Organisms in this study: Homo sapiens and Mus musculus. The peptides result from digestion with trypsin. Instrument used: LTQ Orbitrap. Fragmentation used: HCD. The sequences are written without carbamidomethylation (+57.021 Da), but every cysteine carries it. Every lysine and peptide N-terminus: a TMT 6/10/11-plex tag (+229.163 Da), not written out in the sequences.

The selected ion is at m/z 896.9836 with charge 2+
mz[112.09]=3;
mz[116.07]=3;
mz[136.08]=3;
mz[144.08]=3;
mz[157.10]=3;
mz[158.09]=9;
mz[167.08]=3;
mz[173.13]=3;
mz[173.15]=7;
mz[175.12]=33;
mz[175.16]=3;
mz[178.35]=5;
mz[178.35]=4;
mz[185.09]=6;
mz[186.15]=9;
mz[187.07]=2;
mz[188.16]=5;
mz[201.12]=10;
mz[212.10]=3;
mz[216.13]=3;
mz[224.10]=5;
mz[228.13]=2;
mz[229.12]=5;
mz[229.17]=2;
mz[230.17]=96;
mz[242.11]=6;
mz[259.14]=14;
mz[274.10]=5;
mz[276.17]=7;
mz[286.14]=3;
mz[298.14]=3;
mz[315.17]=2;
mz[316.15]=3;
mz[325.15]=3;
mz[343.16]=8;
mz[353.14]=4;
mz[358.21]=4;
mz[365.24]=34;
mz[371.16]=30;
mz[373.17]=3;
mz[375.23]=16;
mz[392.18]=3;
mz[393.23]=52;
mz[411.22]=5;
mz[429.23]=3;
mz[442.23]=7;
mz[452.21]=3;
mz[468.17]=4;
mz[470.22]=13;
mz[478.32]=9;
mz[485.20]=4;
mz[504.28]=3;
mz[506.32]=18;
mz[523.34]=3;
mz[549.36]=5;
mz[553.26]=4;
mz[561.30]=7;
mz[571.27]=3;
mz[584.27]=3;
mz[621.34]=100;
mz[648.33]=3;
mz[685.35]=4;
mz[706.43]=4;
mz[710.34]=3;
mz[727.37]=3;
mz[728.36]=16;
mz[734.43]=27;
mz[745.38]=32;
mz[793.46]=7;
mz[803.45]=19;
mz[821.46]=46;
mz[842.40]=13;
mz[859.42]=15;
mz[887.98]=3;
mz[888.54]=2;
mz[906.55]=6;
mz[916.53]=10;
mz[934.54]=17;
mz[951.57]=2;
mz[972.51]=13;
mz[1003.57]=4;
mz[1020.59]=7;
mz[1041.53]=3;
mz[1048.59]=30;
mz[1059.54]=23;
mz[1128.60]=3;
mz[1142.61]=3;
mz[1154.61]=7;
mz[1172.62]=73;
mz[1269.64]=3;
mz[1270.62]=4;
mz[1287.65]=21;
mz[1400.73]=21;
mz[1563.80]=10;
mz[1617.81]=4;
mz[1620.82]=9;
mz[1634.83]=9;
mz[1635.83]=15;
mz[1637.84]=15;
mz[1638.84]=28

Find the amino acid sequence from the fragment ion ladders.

For precursor m/z 896.9836 and charge 2+: neutral mass 1791.953 Da.

y series, read from the C-terminus, starting from water plus a proton (19.018):
y1 175.12: +156.10 = R
y2 276.17: +101.05 = T
y3 375.23: +99.06 = V
y4 504.28: +129.05 = E
y5 561.30: +57.02 = G
y6 648.33: +87.03 = S
y7 745.38: +97.05 = P
y8 859.42: +114.04 = N
y9 972.51: +113.09 = L/I
y10 1059.54: +87.03 = S
y11 1172.62: +113.08 = L/I
y12 1287.65: +115.03 = D
y13 1400.73: +113.08 = L/I
From the end of the y ladder to the whole peptide (MH+): 392.23 = Y with the terminal +229.16

We read the b series from the N-terminus, starting from a proton (1.007):
b1 393.23: +392.22 = Y with the terminal +229.16
b2 506.32: +113.09 = L/I
b3 621.34: +115.02 = D
b4 734.43: +113.09 = L/I
b5 821.46: +87.03 = S
b6 934.54: +113.08 = L/I
b7 1048.59: +114.05 = N

Matched peptide: YLDLSLNPSGEVTR. Calculated mass: 1791.957 Da. Telling L from I takes more than these masses.

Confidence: 0.99
Annotation:
- 112.09: Imm-R-NH3
- 136.08: Imm-Y
- 157.10: int(PS-CO)
- 158.09: y1-NH3
- 167.08: int(PS-H2O)
- 173.13: int(LS-CO)
- 175.12: y1
- 185.09: int(PS)
- 187.07: int(GE)
- 201.12: int(LS)
- 212.10: int(NP)
- 224.10: int(PSG-H2O)
- 228.13: int(LN)
- 229.12: int(LD)
- 230.17: tag ion
- 242.11: int(PSG)
- 259.14: y2-NH3
- 274.10: int(SGE)
- 276.17: y2
- 286.14: int(GEV)
- 298.14: int(DLS-H2O)
- 315.17: int(SLN)
- 316.15: int(DLS)
- 358.21: y3-NH3
- 365.24: a1
- 371.16: int(PSGE)
- 373.17: int(SGEV)
- 375.23: y3
- 393.23: b1
- 429.23: int(LDLS)
- 470.22: int(PSGEV)
- 478.32: a2
- 504.28: y4
- 506.32: b2
- 561.30: y5
- 571.27: int(PSGEVT)
- 621.34: b3
- 648.33: y6
- 706.43: a4
- 727.37: y7-H2O
- 728.36: y7-NH3
- 734.43: b4
- 745.38: y7
- 793.46: a5
- 803.45: b5-H2O
- 821.46: b5
- 842.40: y8-NH3
- 859.42: y8
- 887.98: precursor-H2O^2
- 906.55: a6
- 916.53: b6-H2O
- 934.54: b6
- 972.51: y9
- 1020.59: a7
- 1041.53: y10-H2O
- 1048.59: b7
- 1059.54: y10
- 1128.60: b8-NH3
- 1154.61: y11-H2O
- 1172.62: y11
- 1269.64: y12-H2O
- 1270.62: y12-NH3
- 1287.65: y12
- 1400.73: y13